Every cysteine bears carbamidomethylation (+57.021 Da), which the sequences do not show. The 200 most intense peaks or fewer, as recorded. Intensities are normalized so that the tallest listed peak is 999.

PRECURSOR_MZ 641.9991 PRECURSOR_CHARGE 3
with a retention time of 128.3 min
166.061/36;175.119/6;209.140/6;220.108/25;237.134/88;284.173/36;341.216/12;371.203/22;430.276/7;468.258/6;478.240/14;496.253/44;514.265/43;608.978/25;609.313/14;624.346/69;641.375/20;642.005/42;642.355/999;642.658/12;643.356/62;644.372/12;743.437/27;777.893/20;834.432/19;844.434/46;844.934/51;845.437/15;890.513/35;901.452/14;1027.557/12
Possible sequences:
1. VHSMTGVGQHFVVDAIAR [very likely, 90%]
Molecular formula: C84H134N26O24S
Mass error: -1.6 ppm
Bonds covered: 8 of 17
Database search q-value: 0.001
Fragment assignments: [(175.12, "y1"), (209.14, "a2"), (237.13, "b2"), (430.28, "y4"), (608.98, "y17+++"), (609.31, "y17+++ isotope"), (644.37, "y6"), (743.44, "y7"), (844.43, "y16++"), (844.93, "y16++ isotope"), (845.44, "y16++ 2nd isotope"), (890.51, "y8"), (1027.56, "y9")]

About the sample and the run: This one is from Pseudomonas putida KT2440. Sample details: strain: PaW85 (KT2440 isogenic); material: whole cells; genotype: truA deletion; medium: M9 glucose + casamino acids; time: mid-log phase. Proteins were subjected to digestion with trypsin. The instrument used was LTQ Orbitrap XL.